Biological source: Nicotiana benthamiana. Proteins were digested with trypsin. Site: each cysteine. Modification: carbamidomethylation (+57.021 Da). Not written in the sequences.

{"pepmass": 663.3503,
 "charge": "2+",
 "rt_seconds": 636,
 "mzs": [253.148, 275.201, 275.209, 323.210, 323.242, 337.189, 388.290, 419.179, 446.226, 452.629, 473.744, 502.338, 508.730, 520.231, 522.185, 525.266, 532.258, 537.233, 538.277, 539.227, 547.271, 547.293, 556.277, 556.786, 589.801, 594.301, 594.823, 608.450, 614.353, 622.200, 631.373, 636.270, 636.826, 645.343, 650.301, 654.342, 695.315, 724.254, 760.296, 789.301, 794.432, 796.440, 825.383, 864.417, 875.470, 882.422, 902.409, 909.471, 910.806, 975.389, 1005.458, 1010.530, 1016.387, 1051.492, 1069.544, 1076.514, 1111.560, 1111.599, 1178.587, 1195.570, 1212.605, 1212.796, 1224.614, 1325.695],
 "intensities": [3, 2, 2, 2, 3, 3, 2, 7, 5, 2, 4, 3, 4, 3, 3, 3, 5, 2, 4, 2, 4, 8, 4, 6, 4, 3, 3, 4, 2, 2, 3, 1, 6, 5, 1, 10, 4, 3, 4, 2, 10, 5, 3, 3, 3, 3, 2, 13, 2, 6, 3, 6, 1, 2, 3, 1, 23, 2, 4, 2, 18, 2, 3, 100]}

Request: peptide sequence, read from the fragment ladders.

A precursor at m/z 663.3503 with charge 2+ means a neutral mass of 1324.686 Da.

The y series is read from the C-terminus and starts from water plus a proton (19.018):
y2 275.209: +256.191 = a mass that would fit K + K
y3 388.290: +113.081 = L/I
y4 502.338: +114.048 = N
y5 631.373: +129.035 = E
y6 794.432: +163.059 = Y
y7 909.471: +115.039 = D
y8 1010.530: +101.059 = T
y9 1111.560: +101.030 = T
y10 1212.605: +101.045 = T
Delta (MH+ - last y): 113.09 = L/I

b ions, from the N-terminus, starting at a proton (1.007):
b(n) 532.258: +531.251 = an unread stretch
b(n) 695.315: +163.057 = Y
b(n) 1051.492: +356.177 = an unread stretch
Last b ion to MH+ minus water: 256.19 = a mass that would fit K + K

So far the sequence reads LTTTDYENL<256.191>, with masses in place of the unread parts. Mass does not tell L from I, so L stands for either.

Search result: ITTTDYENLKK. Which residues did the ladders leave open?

256.191 = KK (calculated 256.190)
Whole peptide: calculated 1324.687 Da, measured 1324.686.

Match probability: 0.99
Assignments:
- 275.209: y2+
- 388.290: y3+
- 446.226: y7-H2O++
- 502.338: y4+
- 532.258: b5+
- 547.271: y9-H2O++
- 556.277: y9++
- 614.353: y5-NH3+
- 631.373: y5+
- 654.342: precursor-H2O++
- 695.315: b6+
- 794.432: y6+
- 909.471: y7+
- 1010.530: y8+
- 1051.492: b9+
- 1111.560: y9+
- 1195.570: y10-NH3+
- 1212.605: y10+
- 1325.695: precursor+